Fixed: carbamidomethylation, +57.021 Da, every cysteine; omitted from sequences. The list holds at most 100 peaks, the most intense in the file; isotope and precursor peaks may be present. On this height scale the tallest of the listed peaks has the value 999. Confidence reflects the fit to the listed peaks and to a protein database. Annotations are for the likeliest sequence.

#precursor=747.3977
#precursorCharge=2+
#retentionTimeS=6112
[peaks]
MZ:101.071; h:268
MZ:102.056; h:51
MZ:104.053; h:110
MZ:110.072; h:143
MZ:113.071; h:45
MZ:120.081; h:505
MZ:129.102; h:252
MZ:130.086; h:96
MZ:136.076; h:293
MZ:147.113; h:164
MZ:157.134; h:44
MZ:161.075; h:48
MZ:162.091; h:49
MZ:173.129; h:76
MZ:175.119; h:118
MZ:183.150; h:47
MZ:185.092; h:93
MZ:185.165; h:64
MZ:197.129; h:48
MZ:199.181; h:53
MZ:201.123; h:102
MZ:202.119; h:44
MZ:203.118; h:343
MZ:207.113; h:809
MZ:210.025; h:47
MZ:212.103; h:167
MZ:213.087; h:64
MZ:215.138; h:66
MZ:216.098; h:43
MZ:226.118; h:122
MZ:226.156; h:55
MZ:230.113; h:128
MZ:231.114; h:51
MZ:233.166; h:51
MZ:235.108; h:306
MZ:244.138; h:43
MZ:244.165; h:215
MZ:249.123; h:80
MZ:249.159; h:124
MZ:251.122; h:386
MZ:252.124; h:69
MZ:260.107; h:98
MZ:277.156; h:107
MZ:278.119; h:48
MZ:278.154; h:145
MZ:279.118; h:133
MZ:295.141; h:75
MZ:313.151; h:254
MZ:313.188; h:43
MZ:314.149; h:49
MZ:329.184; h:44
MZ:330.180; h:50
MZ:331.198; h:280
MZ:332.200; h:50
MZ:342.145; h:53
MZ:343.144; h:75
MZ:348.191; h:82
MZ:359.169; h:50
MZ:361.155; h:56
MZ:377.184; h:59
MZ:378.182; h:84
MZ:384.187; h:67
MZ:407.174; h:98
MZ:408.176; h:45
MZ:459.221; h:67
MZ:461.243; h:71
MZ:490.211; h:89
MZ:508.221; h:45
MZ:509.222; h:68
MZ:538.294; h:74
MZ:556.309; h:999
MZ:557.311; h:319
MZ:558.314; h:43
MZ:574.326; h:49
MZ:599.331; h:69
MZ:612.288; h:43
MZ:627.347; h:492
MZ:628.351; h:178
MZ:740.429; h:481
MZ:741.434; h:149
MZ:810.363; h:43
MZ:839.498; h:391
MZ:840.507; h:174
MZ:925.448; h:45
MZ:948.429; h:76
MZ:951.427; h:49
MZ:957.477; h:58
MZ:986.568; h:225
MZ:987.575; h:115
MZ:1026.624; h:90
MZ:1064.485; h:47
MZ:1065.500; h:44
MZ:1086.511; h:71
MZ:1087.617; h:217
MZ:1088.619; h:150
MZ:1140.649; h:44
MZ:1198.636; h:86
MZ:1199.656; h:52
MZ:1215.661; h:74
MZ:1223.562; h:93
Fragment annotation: 147.113 (y(1) +K), 244.165 (y(2) +P), 331.198 (y(3) +S), 556.309 (y(5) +PQ), 627.347 (y(6) +A), 740.429 (y(7) +L), 839.498 (y(8) +V), 986.568 (y(9) +F), 1087.617 (y(10) +T), 1215.661 (y(11) +Q), 279.118 (b(2) +FM), 407.174 (b(3) +Q), 508.221 (b(4) +T), 129.102 (y(1)-H2O), 130.086 (y(1)-NH3), 226.156 (y(2)-H2O), 313.188 (y(3)-H2O), 538.294 (y(5)-H2O), 1198.636 (y(11)-NH3), 599.331 (y(11)-H2O²⁺), 490.211 (b(4)-H2O), 251.122 (a(2)), 185.092 (internal-SP), 202.119 (internal-QT-CO), 212.103 (internal-QT-H2O), 216.098 (internal-QS), 226.118 (internal-PQ), 230.113 (internal-QT), 231.114 (internal-TF-H2O), 249.123 (internal-TF), 260.107 (internal-MQ), 295.141 (internal-PQS-H2O), 313.151 (internal-PQS), 330.180 (internal-TFV-H2O), 343.144 (internal-MQT-H2O), 348.191 (internal-TFV), 359.169 (internal-QTF-H2O), 361.155 (internal-MQT), 377.184 (internal-QTF), 384.187 (internal-APQS), 101.071 (Imm-Q), 104.053 (Imm-M), 120.081 (Imm-F), 252.124 (a(2) 13C), 332.200 (y(3) 13C), 408.176 (b(3) 13C), 557.311 (y(5) 13C), 558.314 (y(5) 13C2), 628.351 (y(6) 13C), 741.434 (y(7) 13C), 840.507 (y(8) 13C), 987.575 (y(9) 13C), 1088.619 (y(10) 13C)
Peptide: FMQTFVLAPQSPK (99%)
Modified residues: none
Theoretical neutral mass: 1492.7748 Da
Error: +4.0 ppm
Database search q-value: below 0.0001
Observed mass: 1492.781 Da
Residues whose order the peaks leave open: F1-M2, P9-Q10

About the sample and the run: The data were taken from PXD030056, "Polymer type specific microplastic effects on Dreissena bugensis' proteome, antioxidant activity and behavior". The biological source of the sample is Dreissena rostriformis bugensis. Recorded for this sample: material: digestive gland. Protein digestion was performed with trypsin. The instrument used was Q Exactive HF-X.